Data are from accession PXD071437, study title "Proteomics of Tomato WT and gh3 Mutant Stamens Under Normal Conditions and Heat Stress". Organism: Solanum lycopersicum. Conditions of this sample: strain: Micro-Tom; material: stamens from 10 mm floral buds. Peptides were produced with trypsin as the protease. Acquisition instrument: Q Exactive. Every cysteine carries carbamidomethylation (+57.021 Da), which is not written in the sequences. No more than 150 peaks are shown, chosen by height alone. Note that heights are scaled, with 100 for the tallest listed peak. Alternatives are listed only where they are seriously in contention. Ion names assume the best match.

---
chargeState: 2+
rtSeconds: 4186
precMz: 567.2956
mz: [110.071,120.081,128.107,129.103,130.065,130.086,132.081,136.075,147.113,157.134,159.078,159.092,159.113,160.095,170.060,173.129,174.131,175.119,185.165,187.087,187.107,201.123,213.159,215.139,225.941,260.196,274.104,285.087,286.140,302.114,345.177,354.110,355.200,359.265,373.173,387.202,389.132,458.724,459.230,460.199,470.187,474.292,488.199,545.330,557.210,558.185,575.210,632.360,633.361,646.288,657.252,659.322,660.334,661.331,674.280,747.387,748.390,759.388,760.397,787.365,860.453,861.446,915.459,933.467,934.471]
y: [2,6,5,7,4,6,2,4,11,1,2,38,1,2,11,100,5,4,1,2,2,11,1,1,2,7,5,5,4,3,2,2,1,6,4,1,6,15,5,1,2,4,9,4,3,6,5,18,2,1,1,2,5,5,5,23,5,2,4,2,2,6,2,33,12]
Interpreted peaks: 147.113: y1+ +K | 260.196: y2+ +I | 359.265: y3+ +V | 474.292: y4+ +D | 545.330: y5+ +A | 632.360: y6+ +S | 747.387: y7+ +D | 933.467: y8+ +W | 201.123: b2+ +SI | 387.202: b3+ +W | 129.103: y1-H2O+ | 130.086: y1-NH3+ | 915.459: y8-H2O+ | 458.724: y8-NH3++ | 173.129: a2+ | 159.078: int. SA | 185.165: int. VI-CO | 213.159: int. VI | 274.104: int. DSA | 286.140: int. ADV | 302.114: int. WD | 373.173: int. SADV | 389.132: int. DSAD | 159.092: imm W | 160.095: imm W isotope | 174.131: a2+ isotope | 459.230: y8-NH3++ isotope | 633.361: y6+ isotope | 748.390: y7+ isotope | 934.471: y8+ isotope
Sequence: SIWDSADVIK
ID confidence: 99%
PTMs: none
Formula: C51H80N12O17
Precursor error: +0.2 ppm
Backbone bonds with an ion: 8 of 9
Protein's organism: Solanum lycopersicum
Order not fixed by the main ion series: S1-I2